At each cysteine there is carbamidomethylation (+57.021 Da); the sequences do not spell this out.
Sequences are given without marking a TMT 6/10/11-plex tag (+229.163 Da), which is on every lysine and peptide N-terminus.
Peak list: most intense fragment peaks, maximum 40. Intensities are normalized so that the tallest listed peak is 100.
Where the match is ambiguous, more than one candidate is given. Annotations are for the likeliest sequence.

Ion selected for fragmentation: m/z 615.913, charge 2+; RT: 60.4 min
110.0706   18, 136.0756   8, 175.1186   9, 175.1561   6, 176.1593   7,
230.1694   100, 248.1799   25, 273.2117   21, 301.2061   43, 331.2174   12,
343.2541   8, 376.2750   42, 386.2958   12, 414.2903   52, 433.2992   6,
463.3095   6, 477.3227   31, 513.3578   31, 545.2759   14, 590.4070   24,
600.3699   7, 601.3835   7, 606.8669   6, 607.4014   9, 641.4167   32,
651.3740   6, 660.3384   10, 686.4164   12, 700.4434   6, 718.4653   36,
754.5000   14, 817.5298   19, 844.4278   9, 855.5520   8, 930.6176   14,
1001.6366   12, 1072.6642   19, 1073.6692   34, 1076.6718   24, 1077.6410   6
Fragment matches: {"376.2750": "y1", "477.3227": "y2", "590.4070": "y3", "718.4653": "y4", "817.5298": "y5", "930.6176": "y6", "301.2061": "b1", "414.2903": "b2", "513.3578": "b3", "641.4167": "b4", "754.5000": "b5", "855.5520": "b6", "273.2117": "a1", "386.2958": "a2", "607.4014": "precursor-NH3++", "230.1694": "intact tag"}
What it could be:
#1 ALVQLTK (very high)
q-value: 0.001; From protein: Gem (Nuclear organelle) associated protein 4 (Gemin4, Q6P6L6); Taxon: Mus musculus; Neutral mass: 1229.811 Da; Residues whose order the peaks leave open: none

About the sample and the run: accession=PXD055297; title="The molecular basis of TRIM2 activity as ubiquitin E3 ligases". The study covers Homo sapiens and Mus musculus. Experimental condition: method: TMT isobaric labelling, high pH reversed-phase fractionation, nanoLC-MS/MS DDA; fraction: fraction 7. Peptides were generated by digestion with trypsin. Precursors were fragmented using HCD.